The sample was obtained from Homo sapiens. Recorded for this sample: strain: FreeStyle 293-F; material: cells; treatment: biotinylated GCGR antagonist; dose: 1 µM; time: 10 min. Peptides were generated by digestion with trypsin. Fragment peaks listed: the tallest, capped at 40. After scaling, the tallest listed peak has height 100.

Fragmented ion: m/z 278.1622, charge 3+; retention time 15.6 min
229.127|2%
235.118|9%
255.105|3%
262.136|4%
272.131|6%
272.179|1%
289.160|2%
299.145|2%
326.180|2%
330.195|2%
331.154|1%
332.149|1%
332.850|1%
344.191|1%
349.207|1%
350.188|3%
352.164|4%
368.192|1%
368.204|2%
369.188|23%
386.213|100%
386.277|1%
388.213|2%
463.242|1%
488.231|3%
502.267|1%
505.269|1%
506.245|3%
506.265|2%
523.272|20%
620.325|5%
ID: VLPHPNR
Assignment confidence: near certain, 99%
Other contenders: nothing close
PTMs: none; Formula: C37H61N13O9; Mass error: -8.1 ppm; Intensity explained: 83%; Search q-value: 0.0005; From protein: Y-box-binding protein 3 (YBX3, P16989); Observed mass: 831.465 Da
Assignments: internal PH (235.118); y4 2+ (262.136); y2-NH3 (272.131); y2 (289.160); y3-H2O (368.204); y3-NH3 (369.188); y3 (386.213); y4-NH3 (506.245); y4 (523.272); y5 (620.325)